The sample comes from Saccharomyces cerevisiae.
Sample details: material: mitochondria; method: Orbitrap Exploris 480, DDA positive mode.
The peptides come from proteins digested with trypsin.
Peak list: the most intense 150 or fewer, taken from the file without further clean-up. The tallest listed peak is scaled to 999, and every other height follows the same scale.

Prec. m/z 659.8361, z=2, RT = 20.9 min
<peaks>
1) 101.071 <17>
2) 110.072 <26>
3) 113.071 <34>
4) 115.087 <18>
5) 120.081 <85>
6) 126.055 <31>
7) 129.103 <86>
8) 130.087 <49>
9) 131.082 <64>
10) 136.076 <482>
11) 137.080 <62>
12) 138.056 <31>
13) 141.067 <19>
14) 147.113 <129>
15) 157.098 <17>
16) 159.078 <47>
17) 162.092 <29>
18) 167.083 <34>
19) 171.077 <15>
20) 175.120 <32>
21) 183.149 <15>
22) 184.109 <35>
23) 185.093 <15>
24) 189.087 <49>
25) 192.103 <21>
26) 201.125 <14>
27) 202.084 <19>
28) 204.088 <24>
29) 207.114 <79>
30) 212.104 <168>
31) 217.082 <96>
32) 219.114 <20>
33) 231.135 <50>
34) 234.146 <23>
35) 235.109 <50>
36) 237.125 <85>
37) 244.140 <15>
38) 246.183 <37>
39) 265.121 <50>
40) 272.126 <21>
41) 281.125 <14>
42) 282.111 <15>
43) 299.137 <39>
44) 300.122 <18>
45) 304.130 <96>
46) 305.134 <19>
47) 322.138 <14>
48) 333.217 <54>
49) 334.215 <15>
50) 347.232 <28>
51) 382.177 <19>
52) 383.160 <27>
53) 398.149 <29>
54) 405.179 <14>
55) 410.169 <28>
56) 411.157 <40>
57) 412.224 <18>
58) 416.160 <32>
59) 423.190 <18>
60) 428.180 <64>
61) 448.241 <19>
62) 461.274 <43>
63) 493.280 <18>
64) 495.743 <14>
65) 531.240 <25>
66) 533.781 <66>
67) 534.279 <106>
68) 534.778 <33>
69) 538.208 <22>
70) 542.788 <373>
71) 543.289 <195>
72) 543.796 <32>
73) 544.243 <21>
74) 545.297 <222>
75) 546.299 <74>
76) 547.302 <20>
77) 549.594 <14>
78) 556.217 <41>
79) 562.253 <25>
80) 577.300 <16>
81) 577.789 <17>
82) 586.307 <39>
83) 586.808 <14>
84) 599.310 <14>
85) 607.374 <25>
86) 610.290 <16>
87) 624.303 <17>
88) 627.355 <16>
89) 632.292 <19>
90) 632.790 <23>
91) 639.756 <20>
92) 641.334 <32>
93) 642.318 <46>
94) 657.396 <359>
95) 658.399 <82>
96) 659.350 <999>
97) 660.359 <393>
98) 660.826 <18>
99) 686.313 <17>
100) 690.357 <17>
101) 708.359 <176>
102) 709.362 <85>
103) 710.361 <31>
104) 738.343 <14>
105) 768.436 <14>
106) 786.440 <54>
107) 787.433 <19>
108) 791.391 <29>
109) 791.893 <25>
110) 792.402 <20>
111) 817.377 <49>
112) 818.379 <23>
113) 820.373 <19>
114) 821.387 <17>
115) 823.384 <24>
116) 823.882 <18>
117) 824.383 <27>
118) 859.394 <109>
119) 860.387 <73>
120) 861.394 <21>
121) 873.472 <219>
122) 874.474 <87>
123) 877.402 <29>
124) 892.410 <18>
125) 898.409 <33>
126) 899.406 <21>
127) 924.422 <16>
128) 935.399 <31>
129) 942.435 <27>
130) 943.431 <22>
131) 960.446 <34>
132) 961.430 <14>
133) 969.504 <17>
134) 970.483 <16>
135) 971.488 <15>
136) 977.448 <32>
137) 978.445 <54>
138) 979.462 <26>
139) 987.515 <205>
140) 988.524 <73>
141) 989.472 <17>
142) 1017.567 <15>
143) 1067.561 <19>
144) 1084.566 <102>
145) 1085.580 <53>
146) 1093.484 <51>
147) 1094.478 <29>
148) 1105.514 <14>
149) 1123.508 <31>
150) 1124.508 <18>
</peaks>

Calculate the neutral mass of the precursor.
Mass (neutral) 1317.658 Da, computed as (m/z − 1.00728) × 2.

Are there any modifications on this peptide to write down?
Modifications to report: none.

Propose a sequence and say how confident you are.
FSPNSEPVNTVK [0.99]

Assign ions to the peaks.
147.113 (y1); 246.183 (y2); 347.232 (y3); 461.274 (y4); 657.396 (y6); 786.440 (y7); 873.472 (y8); 987.515 (y9); 1084.566 (y10); 542.788 (y10²⁺); 586.307 (y11²⁺); 235.109 (b2); 129.103 (y1-H2O); 130.087 (y1-NH3); 768.436 (y7-H2O); 969.504 (y9-H2O); 970.483 (y9-NH3); 533.781 (y10-H2O²⁺); 534.279 (y10-NH3²⁺); 577.300 (y11-H2O²⁺); 577.789 (y11-NH3²⁺); 207.114 (a2); 281.125 (int. SPN-H2O); 299.137 (int. SPN); 412.224 (int. PVNT); 428.180 (int. PNSE); 624.303 (int. PNSEPV); 120.081 (Imm-F); 534.778 (y10-NH3²⁺ 13C); 543.289 (y10²⁺ 13C); 543.796 (y10²⁺ 13C2); 586.808 (y11²⁺ 13C); 658.399 (y6 13C); 874.474 (y8 13C); 971.488 (y9-NH3 13C); 988.524 (y9 13C)

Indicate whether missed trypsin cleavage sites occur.
None were missed.

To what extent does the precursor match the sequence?
Compared with the calculated m/z (659.8355), the error amounts to +0.9 ppm.